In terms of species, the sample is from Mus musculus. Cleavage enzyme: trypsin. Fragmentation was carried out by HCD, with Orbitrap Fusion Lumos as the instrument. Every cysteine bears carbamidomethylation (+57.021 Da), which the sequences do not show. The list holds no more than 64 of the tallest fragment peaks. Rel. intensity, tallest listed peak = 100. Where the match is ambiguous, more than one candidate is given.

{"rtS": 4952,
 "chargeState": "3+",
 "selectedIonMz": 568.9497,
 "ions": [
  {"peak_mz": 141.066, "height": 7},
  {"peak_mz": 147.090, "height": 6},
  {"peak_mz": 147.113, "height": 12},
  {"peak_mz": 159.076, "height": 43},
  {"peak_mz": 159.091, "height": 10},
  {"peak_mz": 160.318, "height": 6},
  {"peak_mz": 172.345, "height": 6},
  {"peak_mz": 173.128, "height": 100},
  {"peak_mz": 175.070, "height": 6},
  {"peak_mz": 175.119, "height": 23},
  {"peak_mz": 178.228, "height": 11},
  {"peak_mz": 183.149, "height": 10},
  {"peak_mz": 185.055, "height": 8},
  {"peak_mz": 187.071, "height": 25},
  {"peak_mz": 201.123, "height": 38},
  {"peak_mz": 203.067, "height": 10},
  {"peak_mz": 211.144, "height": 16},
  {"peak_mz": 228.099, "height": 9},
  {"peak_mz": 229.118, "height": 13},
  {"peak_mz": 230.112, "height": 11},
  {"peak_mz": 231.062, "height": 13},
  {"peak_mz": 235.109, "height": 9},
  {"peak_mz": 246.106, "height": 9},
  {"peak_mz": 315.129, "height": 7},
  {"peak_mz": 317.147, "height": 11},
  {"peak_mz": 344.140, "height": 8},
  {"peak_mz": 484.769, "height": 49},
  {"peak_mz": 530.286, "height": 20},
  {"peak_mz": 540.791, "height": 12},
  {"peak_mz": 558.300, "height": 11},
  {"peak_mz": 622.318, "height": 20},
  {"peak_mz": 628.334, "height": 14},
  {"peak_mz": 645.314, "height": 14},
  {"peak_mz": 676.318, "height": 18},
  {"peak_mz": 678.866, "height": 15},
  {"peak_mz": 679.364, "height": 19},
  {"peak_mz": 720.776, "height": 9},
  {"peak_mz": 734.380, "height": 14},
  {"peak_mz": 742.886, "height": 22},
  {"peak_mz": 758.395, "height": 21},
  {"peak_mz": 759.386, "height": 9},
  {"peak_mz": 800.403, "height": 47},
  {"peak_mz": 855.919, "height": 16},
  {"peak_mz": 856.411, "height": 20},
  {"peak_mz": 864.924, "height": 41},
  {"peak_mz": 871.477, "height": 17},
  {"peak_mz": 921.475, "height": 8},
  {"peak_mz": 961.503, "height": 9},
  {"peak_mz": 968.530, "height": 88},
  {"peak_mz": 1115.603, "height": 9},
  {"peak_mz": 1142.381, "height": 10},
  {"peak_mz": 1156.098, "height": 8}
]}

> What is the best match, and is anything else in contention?
1. DASSSAAFPILDHFAR [99%]

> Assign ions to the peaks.
968.530	y8
484.769	y8++
159.076	a2
187.071	b2
175.119	y1
758.395	y6
530.286	y4
871.477	y7
645.314	y5
558.300	y9++
317.147	SSAA internal
230.112	SAA internal
1115.603	y9
246.106	a3